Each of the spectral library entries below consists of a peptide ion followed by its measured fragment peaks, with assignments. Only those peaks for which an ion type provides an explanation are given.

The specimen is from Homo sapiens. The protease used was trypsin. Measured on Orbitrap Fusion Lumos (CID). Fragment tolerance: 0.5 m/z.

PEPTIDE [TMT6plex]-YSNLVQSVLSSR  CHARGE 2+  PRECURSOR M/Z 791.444
<peaks>
picco 365.24: 4 [a_1]
picco 393.29: 6 [b_1]
picco 480.36: 3 [b_2]
picco 594.37: 6 [b_3]
picco 648.43: 5 [y_6]
picco 707.43: 15 [b_4]
picco 759.48: 100 [y_7-17]
picco 760.46: 3 [y_7-17 iso1]
picco 776.58: 14 [y_7]
picco 782.65: 27 [parent-18^2]
picco 806.50: 12 [b_5]
picco 875.65: 11 [y_8]
picco 876.55: 3 [y_8 iso1]
picco 934.60: 9 [b_6]
picco 988.59: 7 [y_9]
picco 1003.61: 5 [b_7-18]
picco 1021.60: 7 [b_7]
picco 1102.68: 12 [y_10]
picco 1120.70: 5 [b_8]
picco 1189.70: 22 [y_11]
picco 1190.64: 3 [y_11 iso1]
picco 1233.78: 8 [b_9]
</peaks>
Assignment confidence: very strong, 99%

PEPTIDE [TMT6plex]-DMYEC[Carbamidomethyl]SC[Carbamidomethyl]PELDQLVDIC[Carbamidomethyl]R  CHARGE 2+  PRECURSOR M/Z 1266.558
<peaks>
picco 448.30: 27 [y_3 or a_2]
picco 476.23: 11 [b_2]
picco 563.27: 9 [y_4]
picco 611.34: 5 [a_3]
picco 639.31: 15 [b_3]
picco 662.37: 4 [y_5]
picco 740.36: 7 [a_4]
picco 768.38: 16 [b_4]
picco 775.47: 5 [y_6]
picco 885.56: 24 [y_7-18]
picco 886.50: 37 [y_7-17]
picco 887.42: 4 [y_7-17 iso1]
picco 900.49: 5 [a_5]
picco 903.52: 56 [y_7]
picco 928.43: 15 [b_5]
picco 987.52: 5 [a_6]
picco 997.42: 6 [b_6-18]
picco 1015.50: 22 [b_6]
picco 1018.53: 20 [y_8]
picco 1131.65: 19 [y_9]
picco 1147.43: 9 [a_7]
picco 1157.44: 11 [b_7-18]
picco 1175.49: 46 [b_7]
picco 1357.77: 64 [y_11]
picco 1358.88: 7 [y_11 iso1]
picco 1383.54: 3 [b_9-18]
picco 1401.59: 24 [b_9]
picco 1500.72: 6 [y_12-17]
picco 1514.59: 19 [b_10]
picco 1517.76: 30 [y_12]
picco 1586.75: 5 [y_13-18]
picco 1604.76: 20 [y_13]
picco 1611.62: 6 [b_11-18]
picco 1629.68: 100 [b_11]
picco 1630.70: 10 [b_11 iso1]
picco 1747.74: 7 [y_14-17]
picco 1757.73: 5 [b_12]
picco 1764.72: 28 [y_14]
picco 1870.78: 14 [b_13]
picco 1893.84: 12 [y_15]
picco 1969.83: 18 [b_14]
</peaks>
Assignment confidence: very strong, 99%